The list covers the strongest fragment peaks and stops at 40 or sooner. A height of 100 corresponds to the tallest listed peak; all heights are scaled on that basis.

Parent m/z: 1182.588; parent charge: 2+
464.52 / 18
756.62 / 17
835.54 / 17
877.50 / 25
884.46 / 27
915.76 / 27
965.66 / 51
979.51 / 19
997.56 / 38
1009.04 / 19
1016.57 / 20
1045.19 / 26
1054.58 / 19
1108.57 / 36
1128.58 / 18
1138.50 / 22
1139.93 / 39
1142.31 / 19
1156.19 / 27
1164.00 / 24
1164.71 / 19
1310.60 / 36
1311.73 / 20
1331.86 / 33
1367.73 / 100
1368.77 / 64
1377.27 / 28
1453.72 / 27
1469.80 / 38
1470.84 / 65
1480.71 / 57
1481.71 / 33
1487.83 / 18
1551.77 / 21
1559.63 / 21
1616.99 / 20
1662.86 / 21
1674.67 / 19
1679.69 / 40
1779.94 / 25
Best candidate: ASDAQLVQALGDSESSDLLMSVK
Posterior probability: 90%
Close rivals: none in contention
Chemical formula: C98H166N26O39S
Monoisotopic mass: 2363.1526 Da
Backbone bonds with an ion: 8 of 22
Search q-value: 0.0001
Neutral mass: 2363.161 Da
Order not fixed by the main ion series: A1-V7, D12-S13, E14-S16, L18-K23
Explained peaks: 884.46 [b9]; 979.51 [y9 or b10-H2O]; 997.56 [b10]; 1054.58 [b11]; 1108.57 [y10]; 1310.60 [y12]; 1311.73 [y12 M+1]; 1367.73 [y13]; 1368.77 [y13 M+1]; 1480.71 [y14]; 1481.71 [y14 M+1]; 1551.77 [y15]; 1559.63 [b16]; 1662.86 [y16-NH3]; 1674.67 [b17]; 1679.69 [y16]

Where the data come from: Species listed for the study: Bathymodiolus thermophilus and Bathymodiolus azoricus. Sample details: material: gill tissue. Protease for the digest: trypsin. The fragment scans are low resolution (about ±0.5 m/z).